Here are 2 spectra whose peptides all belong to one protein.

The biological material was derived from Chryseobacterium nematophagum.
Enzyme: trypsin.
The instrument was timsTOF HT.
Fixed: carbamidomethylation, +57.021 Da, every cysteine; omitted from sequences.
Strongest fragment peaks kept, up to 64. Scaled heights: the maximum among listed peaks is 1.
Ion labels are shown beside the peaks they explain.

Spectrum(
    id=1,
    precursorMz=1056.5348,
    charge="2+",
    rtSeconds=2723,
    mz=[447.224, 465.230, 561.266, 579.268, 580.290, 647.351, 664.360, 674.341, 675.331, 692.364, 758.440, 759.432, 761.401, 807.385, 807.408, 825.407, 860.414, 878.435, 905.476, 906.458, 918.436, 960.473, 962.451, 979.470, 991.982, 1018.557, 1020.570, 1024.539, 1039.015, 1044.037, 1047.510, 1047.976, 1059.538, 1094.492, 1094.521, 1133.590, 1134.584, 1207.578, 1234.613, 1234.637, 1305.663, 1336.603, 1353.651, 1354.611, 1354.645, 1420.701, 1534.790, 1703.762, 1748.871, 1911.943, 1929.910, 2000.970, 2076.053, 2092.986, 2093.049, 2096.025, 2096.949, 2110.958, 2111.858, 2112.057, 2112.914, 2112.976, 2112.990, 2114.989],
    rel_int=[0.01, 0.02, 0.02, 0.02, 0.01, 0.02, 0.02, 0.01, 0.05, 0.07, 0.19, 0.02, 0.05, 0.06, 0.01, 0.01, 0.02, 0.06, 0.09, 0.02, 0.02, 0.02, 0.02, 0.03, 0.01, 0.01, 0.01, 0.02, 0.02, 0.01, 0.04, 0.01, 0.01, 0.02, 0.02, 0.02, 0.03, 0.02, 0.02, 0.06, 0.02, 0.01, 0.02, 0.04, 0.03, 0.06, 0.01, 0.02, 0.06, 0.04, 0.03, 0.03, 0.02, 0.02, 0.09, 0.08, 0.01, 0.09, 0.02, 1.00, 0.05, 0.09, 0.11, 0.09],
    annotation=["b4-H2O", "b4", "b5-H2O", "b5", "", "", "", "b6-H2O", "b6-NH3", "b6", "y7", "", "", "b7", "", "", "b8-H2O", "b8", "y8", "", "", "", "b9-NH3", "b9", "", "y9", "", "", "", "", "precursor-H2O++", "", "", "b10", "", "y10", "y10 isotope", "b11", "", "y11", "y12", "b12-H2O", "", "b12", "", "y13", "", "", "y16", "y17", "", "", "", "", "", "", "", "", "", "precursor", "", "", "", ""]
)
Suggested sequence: LSYTNLDATDIM[+15.9949]PNSSLIK (99%)

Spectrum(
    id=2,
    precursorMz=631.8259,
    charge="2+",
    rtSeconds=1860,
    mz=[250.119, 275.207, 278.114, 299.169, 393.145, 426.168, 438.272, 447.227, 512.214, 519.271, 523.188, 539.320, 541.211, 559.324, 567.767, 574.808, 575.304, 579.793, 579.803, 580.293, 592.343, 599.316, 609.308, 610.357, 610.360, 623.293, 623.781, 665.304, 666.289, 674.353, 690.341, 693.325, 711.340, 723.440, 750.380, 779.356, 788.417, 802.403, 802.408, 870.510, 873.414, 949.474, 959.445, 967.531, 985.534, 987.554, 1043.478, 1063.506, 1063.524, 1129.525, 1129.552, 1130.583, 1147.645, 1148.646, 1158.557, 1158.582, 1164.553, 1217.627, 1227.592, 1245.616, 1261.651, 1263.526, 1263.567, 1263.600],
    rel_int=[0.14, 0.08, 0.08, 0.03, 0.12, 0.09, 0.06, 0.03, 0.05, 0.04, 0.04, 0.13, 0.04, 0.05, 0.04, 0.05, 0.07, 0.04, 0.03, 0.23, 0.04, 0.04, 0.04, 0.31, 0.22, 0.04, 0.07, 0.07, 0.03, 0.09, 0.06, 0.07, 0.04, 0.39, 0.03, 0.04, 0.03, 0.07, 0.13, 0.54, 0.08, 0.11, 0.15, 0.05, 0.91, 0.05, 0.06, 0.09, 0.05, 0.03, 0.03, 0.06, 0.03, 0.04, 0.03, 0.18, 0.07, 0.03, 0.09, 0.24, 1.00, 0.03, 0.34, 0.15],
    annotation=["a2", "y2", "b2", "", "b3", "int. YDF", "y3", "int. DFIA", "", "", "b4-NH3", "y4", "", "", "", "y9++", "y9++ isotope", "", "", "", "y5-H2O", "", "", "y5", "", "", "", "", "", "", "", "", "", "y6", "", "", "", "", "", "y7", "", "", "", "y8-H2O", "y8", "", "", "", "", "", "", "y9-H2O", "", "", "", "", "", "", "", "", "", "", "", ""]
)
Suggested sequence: NYDFIATYKK (99%)

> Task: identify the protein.
SusC/RagA family TonB-linked outer membrane protein (D1632_16910, A0A3M7L7P7).

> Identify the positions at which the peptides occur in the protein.
LSYTNLDATDIMPNSSLIK (306-324), NYDFIATYKK (499-508).

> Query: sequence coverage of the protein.
Coverage: 29 of 1019 residues, 3%.